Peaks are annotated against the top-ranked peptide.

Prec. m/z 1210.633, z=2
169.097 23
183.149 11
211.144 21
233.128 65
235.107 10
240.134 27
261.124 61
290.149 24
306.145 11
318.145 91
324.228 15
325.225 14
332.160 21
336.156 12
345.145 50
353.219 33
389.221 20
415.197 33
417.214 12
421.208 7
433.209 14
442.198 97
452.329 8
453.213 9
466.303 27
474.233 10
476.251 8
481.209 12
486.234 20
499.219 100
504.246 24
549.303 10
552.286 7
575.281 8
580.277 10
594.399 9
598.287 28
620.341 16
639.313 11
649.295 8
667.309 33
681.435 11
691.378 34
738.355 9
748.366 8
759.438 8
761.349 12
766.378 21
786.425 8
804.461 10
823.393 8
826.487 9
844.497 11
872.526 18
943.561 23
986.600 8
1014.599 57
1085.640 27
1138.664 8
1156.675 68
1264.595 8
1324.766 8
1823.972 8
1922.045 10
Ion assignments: y2 (345.145) | y3 (442.198) | y4 (499.219) | y5 (598.287) | y6 (761.349) | y11 (1264.595) | b3 (240.134) | b4 (353.219) | b5 (466.303) | b6 (594.399) | b7 (681.435) | b8 (844.497) | b10 (1014.599) | b11 (1085.640) | b12 (1156.675) | b14 (1324.766) | b19 (1922.045) | y4-H2O (481.209) | b8-H2O (826.487) | b12-H2O (1138.664) | b16-NH3++ (786.425) | a4 (325.225) | a10 (986.600) | int AP (169.097) | int PL-CO (183.149) | int PL (211.144) | int PY-CO (233.128) | int AY (235.107) | int PY (261.124) | int GPY (318.145) | int PLI (324.228) | int PAY (332.160) | int AYT (336.156) | int YVGP (417.214) | int SYGL (421.208) | int PAYT (433.209) | int PAYTA (504.246) | int PAYTAY (667.309)
Match: AAPLIKSYGLAAPAYTAYVGPYY - 99%
Modifications: none
Chemical formula: C118H170N24O31
Monoisotopic mass: 2419.2464 Da
Intensity explained: 75%
Bond coverage: 15 of 22
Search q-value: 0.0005
Protein: Uncharacterized protein (HERILL_LOCUS5728, A0A7R8UKW5)
Species: Hermetia illucens
Measured neutral mass: 2419.251 Da

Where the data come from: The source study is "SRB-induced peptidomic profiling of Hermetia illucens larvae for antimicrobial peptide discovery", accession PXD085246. Biological source: Hermetia illucens. The study looks for antimicrobial peptides that black soldier fly larvae make when challenged with the sulfate-reducing bacterium Desulfovibrio vulgaris. Fifth-instar larvae injected with D. vulgaris were compared with untreated control larvae by peptidomics, and upregulated peptides were screened as antimicrobial candidates. The sample: material: whole larvae; time: fifth-instar larvae, 24 h after challenge; treatment: untreated control; extract: 8 M urea lysate, ultrafiltration filtrate (peptides). Which protease was used? None; the peptides were measured undigested. Instrument: Q Exactive HF-X; fragmentation: HCD.